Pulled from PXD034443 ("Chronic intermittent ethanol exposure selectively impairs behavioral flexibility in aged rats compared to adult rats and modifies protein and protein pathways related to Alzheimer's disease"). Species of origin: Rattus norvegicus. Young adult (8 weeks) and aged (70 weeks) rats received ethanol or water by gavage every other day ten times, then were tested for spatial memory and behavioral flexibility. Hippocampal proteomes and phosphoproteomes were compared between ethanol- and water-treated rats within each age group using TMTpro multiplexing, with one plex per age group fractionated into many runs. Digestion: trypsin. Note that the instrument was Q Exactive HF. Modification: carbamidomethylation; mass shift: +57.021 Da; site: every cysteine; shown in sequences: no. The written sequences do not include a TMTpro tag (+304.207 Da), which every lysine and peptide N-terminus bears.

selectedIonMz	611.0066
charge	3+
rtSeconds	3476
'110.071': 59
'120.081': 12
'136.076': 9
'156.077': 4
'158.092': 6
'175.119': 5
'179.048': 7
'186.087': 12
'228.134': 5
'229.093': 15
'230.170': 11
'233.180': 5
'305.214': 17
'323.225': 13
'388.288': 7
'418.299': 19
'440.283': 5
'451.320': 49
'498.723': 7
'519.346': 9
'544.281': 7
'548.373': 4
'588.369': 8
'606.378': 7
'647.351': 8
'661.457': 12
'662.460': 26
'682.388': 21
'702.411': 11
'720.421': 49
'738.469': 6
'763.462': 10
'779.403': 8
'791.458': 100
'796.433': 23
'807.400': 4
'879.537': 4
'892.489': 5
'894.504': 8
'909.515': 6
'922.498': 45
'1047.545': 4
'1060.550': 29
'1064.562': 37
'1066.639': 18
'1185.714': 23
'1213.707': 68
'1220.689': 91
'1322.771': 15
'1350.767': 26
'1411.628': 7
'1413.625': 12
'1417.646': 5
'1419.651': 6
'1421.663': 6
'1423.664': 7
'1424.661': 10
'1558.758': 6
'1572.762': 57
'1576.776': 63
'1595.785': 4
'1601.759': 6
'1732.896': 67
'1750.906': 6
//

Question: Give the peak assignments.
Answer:
451.320: y1
682.388: y3
796.433: y4
909.515: y5
418.299: b1
519.346: b2
606.378: b3
720.421: b4
791.458: b5
922.498: b6
779.403: y4-NH3
892.489: y5-NH3
588.369: b3-H2O
702.411: b4-H2O
763.462: a5
894.504: a6
305.214: intact tag

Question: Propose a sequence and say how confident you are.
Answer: ITSNAMINACK (0.99)

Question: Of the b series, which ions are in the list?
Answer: b1, b2, b3, b4, b5 and b6.

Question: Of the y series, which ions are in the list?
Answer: y1, y3, y4 and y5.

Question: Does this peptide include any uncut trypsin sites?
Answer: Missed sites: 0.

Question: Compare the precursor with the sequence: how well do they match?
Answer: Against the calculated m/z of 611.0069, the error is -0.5 ppm.